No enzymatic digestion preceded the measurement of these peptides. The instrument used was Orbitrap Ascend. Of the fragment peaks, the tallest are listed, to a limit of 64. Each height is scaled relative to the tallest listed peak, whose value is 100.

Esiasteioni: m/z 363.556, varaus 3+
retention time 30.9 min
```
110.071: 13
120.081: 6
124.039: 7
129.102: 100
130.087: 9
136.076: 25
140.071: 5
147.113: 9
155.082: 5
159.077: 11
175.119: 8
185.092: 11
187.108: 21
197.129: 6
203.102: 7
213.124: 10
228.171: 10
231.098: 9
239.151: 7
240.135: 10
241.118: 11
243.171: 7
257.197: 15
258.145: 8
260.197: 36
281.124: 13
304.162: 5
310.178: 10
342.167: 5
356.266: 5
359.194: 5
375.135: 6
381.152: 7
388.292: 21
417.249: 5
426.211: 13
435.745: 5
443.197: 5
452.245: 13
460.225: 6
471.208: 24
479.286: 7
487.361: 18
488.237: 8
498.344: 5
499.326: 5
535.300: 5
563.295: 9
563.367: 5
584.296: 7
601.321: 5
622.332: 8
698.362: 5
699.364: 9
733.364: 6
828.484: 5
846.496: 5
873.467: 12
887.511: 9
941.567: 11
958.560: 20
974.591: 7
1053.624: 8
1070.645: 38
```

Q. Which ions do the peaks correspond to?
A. 260.197 (y2); 388.292 (y3); 258.145 (b2); 460.225 (b4); 479.286 (b8++); 243.171 (y2-NH3); 498.344 (y4-H2O); 499.326 (y4-NH3); 240.135 (b2-H2O); 241.118 (b2-NH3); 443.197 (b4-NH3)

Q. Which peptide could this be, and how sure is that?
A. KEMALQKKL
ID confidence: 0.99
Other candidates: none close

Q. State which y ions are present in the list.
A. y2 and y3.

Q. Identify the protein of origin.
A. Transport and Golgi organization protein 1 homolog (MIA3, Q5JRA6), residues 1530 to 1538.

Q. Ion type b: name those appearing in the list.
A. b2, b4 and b8.